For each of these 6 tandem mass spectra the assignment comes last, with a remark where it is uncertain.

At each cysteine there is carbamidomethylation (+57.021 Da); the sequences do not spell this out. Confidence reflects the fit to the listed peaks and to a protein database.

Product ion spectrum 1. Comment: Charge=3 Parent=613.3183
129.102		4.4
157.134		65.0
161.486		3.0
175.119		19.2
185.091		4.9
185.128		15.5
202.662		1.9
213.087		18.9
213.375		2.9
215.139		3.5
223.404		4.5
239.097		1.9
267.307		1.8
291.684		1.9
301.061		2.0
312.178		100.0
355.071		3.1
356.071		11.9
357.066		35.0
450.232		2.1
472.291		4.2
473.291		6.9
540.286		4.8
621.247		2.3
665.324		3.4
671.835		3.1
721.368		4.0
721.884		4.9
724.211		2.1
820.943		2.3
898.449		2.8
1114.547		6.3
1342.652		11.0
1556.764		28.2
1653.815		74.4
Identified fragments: y1 (175.119); y2 (312.178); y4 (540.286); y12^2 (721.368); y13 (1556.764); y14 (1653.815); b2 (185.128); a2 (157.134); internal PD-CO (185.091); internal PD (213.087); internal LT (215.139)
Best match: AIPDLTRVSETDLDHR (high)
Monoisotopic mass: 1836.9330 Da
Precursor mass error: +0.0 ppm
Explained intensity: 73%
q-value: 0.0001

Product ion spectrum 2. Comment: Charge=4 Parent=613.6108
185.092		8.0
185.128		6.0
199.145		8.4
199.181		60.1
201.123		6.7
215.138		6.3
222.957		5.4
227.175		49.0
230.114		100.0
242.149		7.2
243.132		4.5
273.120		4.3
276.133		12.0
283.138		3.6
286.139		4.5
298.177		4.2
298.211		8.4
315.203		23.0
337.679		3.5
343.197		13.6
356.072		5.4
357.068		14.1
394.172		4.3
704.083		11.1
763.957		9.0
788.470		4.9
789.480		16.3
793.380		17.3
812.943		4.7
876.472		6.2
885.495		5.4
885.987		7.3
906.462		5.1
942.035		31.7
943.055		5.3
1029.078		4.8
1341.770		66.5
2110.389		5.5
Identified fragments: y12 (1341.770); y14^2 (763.957); y16^2 (885.495); y17^2 (942.035); b3 (230.114); b4 (343.197); b16^2 (789.480); a4 (315.203); internal PS (185.092); internal AI (185.128); internal II-CO (199.181); internal IT (215.138); internal II (227.175); internal GAI (242.149); internal LE (243.132); internal AII (298.211)
Best match: TGAIIILENGKPSGIITERDILK (high)
Monoisotopic mass: 2450.4108 Da
Precursor mass error: +1.3 ppm
Explained intensity: 74%
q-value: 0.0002

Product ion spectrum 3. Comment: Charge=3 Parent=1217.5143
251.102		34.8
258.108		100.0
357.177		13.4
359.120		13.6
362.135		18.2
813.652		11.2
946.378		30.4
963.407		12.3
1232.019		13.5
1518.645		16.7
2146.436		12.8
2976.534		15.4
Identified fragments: y14 (1518.645); b2 (258.108); b3 (357.177); b8 (963.407); b8-NH3 (946.378); b21-NH3^2 (1232.019); internal YS (251.102); internal GGED (359.120)
Best match: QEVEESNFVGNQCKDCHAAYLESLGGEDQYSS (low)

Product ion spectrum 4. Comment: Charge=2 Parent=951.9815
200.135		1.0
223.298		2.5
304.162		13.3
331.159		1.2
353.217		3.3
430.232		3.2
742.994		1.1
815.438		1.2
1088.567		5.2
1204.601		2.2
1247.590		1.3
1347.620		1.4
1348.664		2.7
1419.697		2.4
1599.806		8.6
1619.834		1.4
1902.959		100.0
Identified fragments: y2 (304.162); y10 (1088.567); b15 (1599.806); prec (1902.959)
Best match: GLPFERDGVLEVATDER (low)

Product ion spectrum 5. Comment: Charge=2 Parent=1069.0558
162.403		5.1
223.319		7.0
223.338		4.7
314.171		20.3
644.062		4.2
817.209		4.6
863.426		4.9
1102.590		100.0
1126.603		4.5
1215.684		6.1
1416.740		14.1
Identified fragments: y10 (1102.590); y11 (1215.684); y13 (1416.740); b3 (314.171)
Best match: ELAMYLNSLPADDVLFGLR (low)

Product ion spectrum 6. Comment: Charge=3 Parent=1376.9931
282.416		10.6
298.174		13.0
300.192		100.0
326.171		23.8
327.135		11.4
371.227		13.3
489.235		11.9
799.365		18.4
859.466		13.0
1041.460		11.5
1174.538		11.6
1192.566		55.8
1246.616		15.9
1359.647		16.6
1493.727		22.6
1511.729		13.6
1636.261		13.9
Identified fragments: y11 (1192.566); y14 (1493.727); y22^2 (1246.616); y24^2 (1359.647); b3 (300.192); b4 (371.227); b8 (859.466); y11-H2O (1174.538); internal PDI (326.171); internal YY (327.135); internal PDIY (489.235); internal PDIYYF (799.365)
Best match: TVVAPDIYYFQNPEPYYNFNTVTSIGLSDKDDIDSK (low)

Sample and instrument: Organism(s): Nitrososphaera viennensis EN76. Digestion: trypsin. Note that the instrument was Q Exactive Plus. Fragments with a clear isotope pattern were recalculated as singly charged ions.